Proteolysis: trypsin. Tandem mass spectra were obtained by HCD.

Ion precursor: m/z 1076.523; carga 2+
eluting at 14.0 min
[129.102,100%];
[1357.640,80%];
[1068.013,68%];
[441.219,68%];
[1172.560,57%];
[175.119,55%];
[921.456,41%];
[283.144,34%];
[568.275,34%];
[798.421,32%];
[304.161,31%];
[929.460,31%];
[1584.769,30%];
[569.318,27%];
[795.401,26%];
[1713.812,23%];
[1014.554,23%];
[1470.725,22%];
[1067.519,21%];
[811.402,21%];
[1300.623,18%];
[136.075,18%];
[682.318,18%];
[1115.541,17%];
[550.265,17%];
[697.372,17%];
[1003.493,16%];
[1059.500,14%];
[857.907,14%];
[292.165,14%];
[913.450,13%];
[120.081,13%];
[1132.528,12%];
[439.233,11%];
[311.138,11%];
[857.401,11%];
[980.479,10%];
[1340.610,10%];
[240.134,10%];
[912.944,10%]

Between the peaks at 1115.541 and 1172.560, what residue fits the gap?
The spacing of 57.019 matches glycine (G), whose residue mass is 57.021.

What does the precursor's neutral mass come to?
2151.031 Da, where the mass equals 2 times (m/z − 1.00728).

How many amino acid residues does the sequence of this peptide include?
The peptide has 17 residues.

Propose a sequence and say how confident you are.
FYKENLGQGWMTQKHER
Confidence: 0.99

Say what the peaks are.
175.119: y(1)+ | 304.161: y(2)+ | 441.219: y(3)+ | 569.318: y(4)+ | 697.372: y(5)+ | 798.421: y(6)+ | 929.460: y(7)+ | 1115.541: y(8)+ | 1172.560: y(9)+ | 1300.623: y(10)+ | 1357.640: y(11)+ | 1470.725: y(12)+ | 1584.769: y(13)+ | 1713.812: y(14)+ | 857.401: y(14)++ | 921.456: y(15)++ | 311.138: b(2)+ | 439.233: b(3)+ | 568.275: b(4)+ | 682.318: b(5)+ | 795.401: b(6)+ | 980.479: b(8)+ | 1340.610: y(11)-NH3+ | 912.944: y(15)-NH3++ | 550.265: b(4)-H2O+ | 283.144: a(2)+ | 1067.519: parent-H2O++ | 1068.013: parent-NH3++ | 292.165: internal YK | 120.081: imm F | 136.075: imm Y | 857.907: y(14)++ M+1 | 913.450: y(15)-NH3++ M+1